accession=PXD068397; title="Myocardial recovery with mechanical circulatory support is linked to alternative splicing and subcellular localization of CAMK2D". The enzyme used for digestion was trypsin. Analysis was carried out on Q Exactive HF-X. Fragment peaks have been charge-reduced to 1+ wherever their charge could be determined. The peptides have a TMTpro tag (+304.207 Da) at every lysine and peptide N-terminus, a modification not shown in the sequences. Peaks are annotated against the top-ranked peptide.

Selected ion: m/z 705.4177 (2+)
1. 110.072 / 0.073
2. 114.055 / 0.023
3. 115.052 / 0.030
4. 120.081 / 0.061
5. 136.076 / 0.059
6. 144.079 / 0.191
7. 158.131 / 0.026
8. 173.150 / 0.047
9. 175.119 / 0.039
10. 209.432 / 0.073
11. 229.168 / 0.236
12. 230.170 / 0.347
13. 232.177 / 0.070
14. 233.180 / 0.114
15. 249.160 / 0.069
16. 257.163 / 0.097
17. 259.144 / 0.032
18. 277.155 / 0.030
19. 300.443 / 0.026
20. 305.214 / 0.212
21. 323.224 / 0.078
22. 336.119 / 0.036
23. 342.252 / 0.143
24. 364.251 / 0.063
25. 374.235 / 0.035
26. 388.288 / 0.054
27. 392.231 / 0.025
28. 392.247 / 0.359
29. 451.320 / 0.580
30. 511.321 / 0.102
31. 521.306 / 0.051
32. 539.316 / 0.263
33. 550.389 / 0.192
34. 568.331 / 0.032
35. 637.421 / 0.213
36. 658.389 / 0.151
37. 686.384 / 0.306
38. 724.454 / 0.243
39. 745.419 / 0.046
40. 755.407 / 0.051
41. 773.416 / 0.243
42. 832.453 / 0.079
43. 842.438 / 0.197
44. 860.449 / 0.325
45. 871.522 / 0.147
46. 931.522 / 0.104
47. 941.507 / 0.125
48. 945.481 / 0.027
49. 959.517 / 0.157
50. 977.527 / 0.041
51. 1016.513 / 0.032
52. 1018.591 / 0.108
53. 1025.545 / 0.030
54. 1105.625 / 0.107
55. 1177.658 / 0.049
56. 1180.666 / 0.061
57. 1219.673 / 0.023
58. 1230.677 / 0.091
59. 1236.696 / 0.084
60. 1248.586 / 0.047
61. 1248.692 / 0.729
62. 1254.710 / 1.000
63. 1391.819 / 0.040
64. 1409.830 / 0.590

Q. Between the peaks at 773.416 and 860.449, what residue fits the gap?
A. With a residue mass of 87.032, serine (S) matches the gap of 87.033.

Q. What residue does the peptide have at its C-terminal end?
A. K = lysine.

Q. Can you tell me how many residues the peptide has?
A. 7 amino acid residues.

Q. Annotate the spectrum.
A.
120.08: immonium F
305.21: whole tag
364.25: a1
392.25: b1
451.32: y1
511.32: a2
521.31: b2-H2O
539.32: b2
550.39: y2
637.42: y3
658.39: a3
686.38: b3
724.45: y4
745.42: a4
755.41: b4-H2O
773.42: b4
832.45: a5
842.44: b5-H2O
860.45: b5
871.52: y5
931.52: a6
941.51: b6-H2O
959.52: b6
1018.59: y6
1409.83: p

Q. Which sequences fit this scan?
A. {"SFFSSVK": "99%"}

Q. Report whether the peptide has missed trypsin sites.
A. None.

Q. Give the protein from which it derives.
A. Xin actin-binding repeat-containing protein 2 (XIRP2, A4UGR9), residues 2750 to 2756.